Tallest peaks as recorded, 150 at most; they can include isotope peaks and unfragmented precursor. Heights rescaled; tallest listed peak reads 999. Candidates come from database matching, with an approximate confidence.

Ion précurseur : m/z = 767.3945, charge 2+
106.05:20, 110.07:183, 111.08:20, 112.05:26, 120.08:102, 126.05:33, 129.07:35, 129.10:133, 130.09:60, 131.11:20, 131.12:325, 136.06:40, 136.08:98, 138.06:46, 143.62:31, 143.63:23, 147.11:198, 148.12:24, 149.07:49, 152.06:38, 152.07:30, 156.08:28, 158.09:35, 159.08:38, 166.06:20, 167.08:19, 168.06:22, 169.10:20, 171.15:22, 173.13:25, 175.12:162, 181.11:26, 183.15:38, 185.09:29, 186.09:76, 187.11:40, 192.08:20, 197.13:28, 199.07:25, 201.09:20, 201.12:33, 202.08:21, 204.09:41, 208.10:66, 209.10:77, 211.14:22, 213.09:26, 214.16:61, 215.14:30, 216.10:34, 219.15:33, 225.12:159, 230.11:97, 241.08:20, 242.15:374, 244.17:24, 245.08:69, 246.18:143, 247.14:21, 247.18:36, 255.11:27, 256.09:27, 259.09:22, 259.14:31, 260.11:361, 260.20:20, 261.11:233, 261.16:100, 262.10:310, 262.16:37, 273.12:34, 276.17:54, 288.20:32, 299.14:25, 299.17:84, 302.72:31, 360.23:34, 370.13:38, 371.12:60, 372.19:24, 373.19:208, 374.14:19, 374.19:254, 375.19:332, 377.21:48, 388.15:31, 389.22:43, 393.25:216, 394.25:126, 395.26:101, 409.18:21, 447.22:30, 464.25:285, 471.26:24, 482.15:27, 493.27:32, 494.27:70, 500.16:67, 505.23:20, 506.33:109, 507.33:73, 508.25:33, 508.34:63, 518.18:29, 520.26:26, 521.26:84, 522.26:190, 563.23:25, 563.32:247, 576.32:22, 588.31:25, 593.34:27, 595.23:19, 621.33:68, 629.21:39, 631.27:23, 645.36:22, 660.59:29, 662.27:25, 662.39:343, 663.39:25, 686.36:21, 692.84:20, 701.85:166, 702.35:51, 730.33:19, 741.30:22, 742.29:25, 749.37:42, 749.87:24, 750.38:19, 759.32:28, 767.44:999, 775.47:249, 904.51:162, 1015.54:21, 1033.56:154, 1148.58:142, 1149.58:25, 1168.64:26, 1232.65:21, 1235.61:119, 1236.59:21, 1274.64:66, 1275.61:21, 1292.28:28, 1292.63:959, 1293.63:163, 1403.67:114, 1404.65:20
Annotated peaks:
175.12,y1 +R
276.17,y2 +T
377.21,y3 +T
464.25,y4 +S
563.32,y5 +V
662.39,y6 +V
775.47,y7 +I
904.51,y8 +E
1033.56,y9 +E
1148.58,y10 +D
1235.61,y11 +S
1292.63,y12 +G
242.15,b2 +IQ
299.17,b3 +G
759.32,b7
158.09,y1-17
259.14,y2-17
447.22,y4-17
645.36,y6-17
1015.54,y9-18
1275.61,y12-17
1403.67,y13-17
701.85,y13-18(2+)
225.12,b2-17
741.30,b7-18
742.29,b7-17
214.16,a2
169.10,internal-VS-18
186.09,internal-QG
187.11,internal-VS
241.08,internal-EE-18
245.08,internal-DE
255.11,internal-QGS-18
259.09,internal-EE
273.12,internal-QGS
388.15,internal-QGSD
663.39,y6 isotope
702.35,y13-18(2+) isotope
1149.58,y10 isotope
1293.63,y12 isotope
Possible peptides:
1) IQGSDEEIVVSTTR [0.99]
Molecular formula: C63H108N18O26 | Matched intensity: 38% | Species: Caenorhabditis elegans

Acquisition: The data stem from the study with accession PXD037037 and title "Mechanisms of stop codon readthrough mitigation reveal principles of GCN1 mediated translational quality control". Species listed for the study: Caenorhabditis elegans and Homo sapiens. Enzyme: trypsin. Spectra from Q Exactive HF, fragmentation method HCD.